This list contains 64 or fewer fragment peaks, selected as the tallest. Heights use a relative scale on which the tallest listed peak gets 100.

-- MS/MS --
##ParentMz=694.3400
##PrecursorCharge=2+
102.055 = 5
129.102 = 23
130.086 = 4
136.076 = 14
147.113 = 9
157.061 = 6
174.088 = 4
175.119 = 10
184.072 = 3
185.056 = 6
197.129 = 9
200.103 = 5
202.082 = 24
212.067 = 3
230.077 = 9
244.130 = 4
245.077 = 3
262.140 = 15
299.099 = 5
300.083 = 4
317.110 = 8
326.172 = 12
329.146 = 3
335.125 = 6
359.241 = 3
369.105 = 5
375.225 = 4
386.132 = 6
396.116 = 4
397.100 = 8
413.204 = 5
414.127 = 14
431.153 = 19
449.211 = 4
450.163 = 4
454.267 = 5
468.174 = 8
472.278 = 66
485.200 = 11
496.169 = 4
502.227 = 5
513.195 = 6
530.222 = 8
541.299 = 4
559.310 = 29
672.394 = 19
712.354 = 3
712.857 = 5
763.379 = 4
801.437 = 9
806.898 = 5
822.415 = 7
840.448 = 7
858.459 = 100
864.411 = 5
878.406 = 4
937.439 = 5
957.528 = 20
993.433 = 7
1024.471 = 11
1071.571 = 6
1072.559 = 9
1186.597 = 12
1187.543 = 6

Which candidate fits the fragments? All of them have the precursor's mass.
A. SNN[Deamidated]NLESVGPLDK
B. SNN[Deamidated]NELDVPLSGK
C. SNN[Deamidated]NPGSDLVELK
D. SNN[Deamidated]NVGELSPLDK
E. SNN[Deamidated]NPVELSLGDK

Option D, SNN[Deamidated]NVGELSPLDK. Matching the b and y ions to the spectrum gives 10 for A, 7 for B, 7 for C, 15 for D and 8 for E.

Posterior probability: 98%
What each peak is: 102.055 immonium E, 129.102 y1-18, 130.086 y1-17, 147.113 y1, 174.088 a2, 184.072 b2-18, 185.056 b2-17, 202.082 b2, 230.077 int. NN[Deamidated], 244.130 y2-18, 262.140 y2, 299.099 b3-18, 300.083 b3-17, 317.110 b3, 326.172 int. PLD, 329.146 int. N[Deamidated]NV, 375.225 y3, 413.204 int. SPLD, 414.127 b4-17, 431.153 b4, 454.267 y4-18, 472.278 y4, 502.227 a5, 513.195 b5-17, 530.222 b5, 541.299 y5-18, 559.310 y5, 672.394 y6, 801.437 y7, 840.448 y8-18, 858.459 y8, 957.528 y9, 1071.571 y10, 1186.597 y11